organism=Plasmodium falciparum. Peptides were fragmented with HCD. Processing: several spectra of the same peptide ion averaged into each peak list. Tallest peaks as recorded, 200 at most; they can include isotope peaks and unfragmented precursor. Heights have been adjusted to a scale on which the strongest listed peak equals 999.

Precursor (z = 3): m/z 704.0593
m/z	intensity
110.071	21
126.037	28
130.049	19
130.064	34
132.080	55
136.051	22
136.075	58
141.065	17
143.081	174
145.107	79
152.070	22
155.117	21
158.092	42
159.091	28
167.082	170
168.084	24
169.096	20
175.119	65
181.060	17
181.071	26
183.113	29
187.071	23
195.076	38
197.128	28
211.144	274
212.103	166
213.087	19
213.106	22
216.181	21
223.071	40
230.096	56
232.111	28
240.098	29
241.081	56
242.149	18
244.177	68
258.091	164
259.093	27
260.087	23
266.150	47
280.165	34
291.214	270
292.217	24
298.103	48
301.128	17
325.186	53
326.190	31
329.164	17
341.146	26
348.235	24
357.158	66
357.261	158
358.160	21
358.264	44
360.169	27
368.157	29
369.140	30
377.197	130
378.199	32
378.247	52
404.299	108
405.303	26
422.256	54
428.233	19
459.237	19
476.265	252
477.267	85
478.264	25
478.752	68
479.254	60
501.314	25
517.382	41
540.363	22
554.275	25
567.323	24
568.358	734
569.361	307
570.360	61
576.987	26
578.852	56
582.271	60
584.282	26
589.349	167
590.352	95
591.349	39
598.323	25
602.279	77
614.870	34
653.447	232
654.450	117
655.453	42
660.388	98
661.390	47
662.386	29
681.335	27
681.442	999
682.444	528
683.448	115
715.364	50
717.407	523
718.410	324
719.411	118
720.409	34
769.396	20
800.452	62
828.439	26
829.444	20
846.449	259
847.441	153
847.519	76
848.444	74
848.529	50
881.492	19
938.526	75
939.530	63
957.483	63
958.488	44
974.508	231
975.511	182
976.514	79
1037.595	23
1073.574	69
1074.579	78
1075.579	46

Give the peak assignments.
mz,ion
145.107,tag ion
158.092,y1-17
175.119,y1
187.071,int. EG
211.144,int. LP
212.103,int. PN
213.106,int. PN isotope
216.181,a1
230.096,int. PC(cam)-28
242.149,int. GAI
244.177,b1
258.091,int. PC(cam)
259.093,int. PC(cam) isotope
325.186,int. LPN
357.158,int. PC(cam)V
357.261,b2
358.160,int. PC(cam)V isotope
358.264,b2 isotope
360.169,y3-17
377.197,y3
378.199,y3 isotope
459.237,y4-17
476.265,y4
477.267,y4 isotope
478.264,y4 2nd isotope
478.752,y9-18^2+
479.254,y9-18^2+ isotope
540.363,a4
568.358,b4
569.361,b4 isotope
570.360,b4 2nd isotope
582.271,int. PNLPC(cam)
584.282,int. PC(cam)VVQ
589.349,y5
590.352,y5 isotope
591.349,y5 2nd isotope
653.447,a5
654.450,a5 isotope
655.453,a5 2nd isotope
660.388,y6
661.390,y6 isotope
662.386,y6 2nd isotope
681.335,int. PNLPC(cam)V
681.442,b5
682.444,b5 isotope
683.448,b5 2nd isotope
715.364,y13^2+
717.407,y7
718.410,y7 isotope
719.411,y7 2nd isotope
720.409,y7 3rd isotope
828.439,y8-18
829.444,y8-18 isotope
846.449,y8
847.441,y8 isotope
848.444,y8 2nd isotope
938.526,b7
939.530,b7 isotope
957.483,y9-17
958.488,y9-17 isotope
974.508,y9
975.511,y9 isotope
976.514,y9 2nd isotope
1037.595,b8
1073.574,y10
1074.579,y10 isotope
1075.579,y10 2nd isotope

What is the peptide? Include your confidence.
(itraq4)-VLPNLPC(cam)VVQEGAIVMAR
Match probability: 99%

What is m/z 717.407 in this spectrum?
The ion at m/z 717.407 is y7, corresponding to the last 7 residues (GAIVMAR), charge 1+.